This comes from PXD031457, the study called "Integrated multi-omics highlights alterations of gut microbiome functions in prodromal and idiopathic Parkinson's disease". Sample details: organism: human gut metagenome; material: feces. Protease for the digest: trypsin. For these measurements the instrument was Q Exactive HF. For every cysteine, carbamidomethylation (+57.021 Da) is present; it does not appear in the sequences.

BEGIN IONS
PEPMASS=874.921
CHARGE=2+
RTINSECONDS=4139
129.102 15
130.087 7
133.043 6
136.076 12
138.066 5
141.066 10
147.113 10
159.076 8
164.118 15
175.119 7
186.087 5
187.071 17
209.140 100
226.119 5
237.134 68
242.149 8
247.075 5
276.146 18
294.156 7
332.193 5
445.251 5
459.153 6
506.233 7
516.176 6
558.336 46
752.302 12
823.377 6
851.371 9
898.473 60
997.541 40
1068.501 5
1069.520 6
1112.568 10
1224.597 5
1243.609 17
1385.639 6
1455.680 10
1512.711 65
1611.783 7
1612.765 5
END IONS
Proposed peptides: {"HVGPDMDVPAGDIGVGGR": "99%"}
Chemical formula: C73H117N23O25S
Monoisotopic mass: 1747.8312 Da
Intensity explained: 77%
Cleavages seen: 10 of 17
Neutral mass: 1747.827 Da
Marked peaks: 175.119 [y1], 445.251 [y5], 558.336 [y6], 898.473 [y10], 997.541 [y11], 1112.568 [y12], 1243.609 [y13], 1455.680 [y15], 1512.711 [y16], 1611.783 [y17], 237.134 [b2], 294.156 [b3], 506.233 [b5], 752.302 [b7], 851.371 [b8], 276.146 [b3-18], 209.140 [a2], 823.377 [a8], 226.119 [int(PAG)], 247.075 [int(DM)], 459.153 [int(PDMD)]